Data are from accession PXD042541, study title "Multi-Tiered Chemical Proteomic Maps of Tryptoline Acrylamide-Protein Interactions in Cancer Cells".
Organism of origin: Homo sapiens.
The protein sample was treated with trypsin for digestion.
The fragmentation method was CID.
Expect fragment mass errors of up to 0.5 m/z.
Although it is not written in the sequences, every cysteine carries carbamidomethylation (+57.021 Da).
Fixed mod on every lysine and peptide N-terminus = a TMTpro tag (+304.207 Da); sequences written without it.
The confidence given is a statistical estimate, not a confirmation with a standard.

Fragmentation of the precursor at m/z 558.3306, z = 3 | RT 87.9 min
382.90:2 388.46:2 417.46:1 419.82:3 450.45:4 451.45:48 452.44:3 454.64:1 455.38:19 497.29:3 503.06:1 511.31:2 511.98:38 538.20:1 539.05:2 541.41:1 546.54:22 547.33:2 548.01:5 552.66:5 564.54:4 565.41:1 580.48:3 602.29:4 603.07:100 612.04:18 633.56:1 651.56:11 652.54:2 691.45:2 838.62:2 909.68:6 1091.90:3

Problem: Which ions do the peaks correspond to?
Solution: 382.90 = y4++; 419.82 = b5++; 451.45 = y1; 452.44 = y1 M+1; 455.38 = b6++; 511.98 = b7++; 546.54 = y2-H2O or b8-H2O++; 552.66 = p-H2O+++; 564.54 = y2; 565.41 = y2 M+1; 603.07 = b9-H2O++; 612.04 = b9++; 651.56 = y3; 652.54 = y3 M+1; 691.45 = b4; 909.68 = b6

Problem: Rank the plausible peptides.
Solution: DAAEFAISIK 0.99

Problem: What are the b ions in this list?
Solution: b4, b5, b6, b7 and b9.

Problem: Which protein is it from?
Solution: Proto-oncogene vav (VAV1, P15498), residues 701 to 710.